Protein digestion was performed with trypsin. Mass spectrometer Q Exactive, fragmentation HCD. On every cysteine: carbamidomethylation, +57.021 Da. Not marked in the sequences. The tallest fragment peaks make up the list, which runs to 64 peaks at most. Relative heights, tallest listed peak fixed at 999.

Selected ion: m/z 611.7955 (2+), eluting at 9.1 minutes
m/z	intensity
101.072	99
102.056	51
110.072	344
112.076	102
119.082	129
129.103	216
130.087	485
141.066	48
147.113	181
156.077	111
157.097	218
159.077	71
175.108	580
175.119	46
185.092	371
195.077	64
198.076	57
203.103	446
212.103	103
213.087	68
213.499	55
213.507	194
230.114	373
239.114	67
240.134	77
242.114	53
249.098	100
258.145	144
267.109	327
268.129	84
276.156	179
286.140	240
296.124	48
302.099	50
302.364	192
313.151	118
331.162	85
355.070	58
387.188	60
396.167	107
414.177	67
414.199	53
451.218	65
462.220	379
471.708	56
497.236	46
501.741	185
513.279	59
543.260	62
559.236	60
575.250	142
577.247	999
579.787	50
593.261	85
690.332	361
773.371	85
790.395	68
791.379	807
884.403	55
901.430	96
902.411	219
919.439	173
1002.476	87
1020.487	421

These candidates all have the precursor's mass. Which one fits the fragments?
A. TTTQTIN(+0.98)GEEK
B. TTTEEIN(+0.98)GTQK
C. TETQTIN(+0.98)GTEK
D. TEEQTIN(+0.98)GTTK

Final answer: A, TTTQTIN(+0.98)GEEK.

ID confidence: 0.99
Marked peaks: y1 147.113, y2 276.156, y4 462.220, y5 577.247, y6 690.332, y7 791.379, y8 919.439, y9 1020.487, b2 203.103, y1-18 129.103, y1-17 130.087, y2-18 258.145, y3-18 387.188, y5-18 559.236, y7-18 773.371, y8-18 901.430, y8-17 902.411, y8-18^2 451.218, y9-18 1002.476, y9-18^2 501.741, b2-18 185.092, b3-18 286.140, b4-18 414.199, a2 175.108, TQ-18 internal 212.103, TQ internal 230.114, N(+0.98)GE internal 302.099, TTQ-18 internal 313.151, TTQ internal 331.162, Imm-Q 101.072, Imm-E 102.056